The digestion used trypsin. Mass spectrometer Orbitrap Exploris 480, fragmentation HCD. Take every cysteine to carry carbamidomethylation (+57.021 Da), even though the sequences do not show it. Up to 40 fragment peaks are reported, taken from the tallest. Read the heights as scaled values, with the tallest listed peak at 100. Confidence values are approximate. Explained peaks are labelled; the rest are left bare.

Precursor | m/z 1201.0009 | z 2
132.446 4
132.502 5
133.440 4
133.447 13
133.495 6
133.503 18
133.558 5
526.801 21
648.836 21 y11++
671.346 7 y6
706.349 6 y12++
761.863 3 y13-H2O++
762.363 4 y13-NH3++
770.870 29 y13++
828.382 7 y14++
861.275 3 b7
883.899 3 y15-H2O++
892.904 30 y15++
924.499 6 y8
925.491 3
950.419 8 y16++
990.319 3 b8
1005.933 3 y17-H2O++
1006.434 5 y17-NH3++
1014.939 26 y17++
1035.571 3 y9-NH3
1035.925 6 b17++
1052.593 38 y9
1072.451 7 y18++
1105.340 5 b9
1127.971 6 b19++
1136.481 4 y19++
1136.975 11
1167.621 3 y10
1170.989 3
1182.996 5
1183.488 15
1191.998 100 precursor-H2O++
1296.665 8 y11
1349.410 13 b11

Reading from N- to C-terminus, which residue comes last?
The residue is glutamine (Q).

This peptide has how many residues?
A total of 20 residues.

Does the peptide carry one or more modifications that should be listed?
No, nothing to report.

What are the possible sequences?
EQDEDEDEDEDKPRPSRPSQ
Reliability: very strong

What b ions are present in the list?
b7, b8, b9, b11, b17 and b19.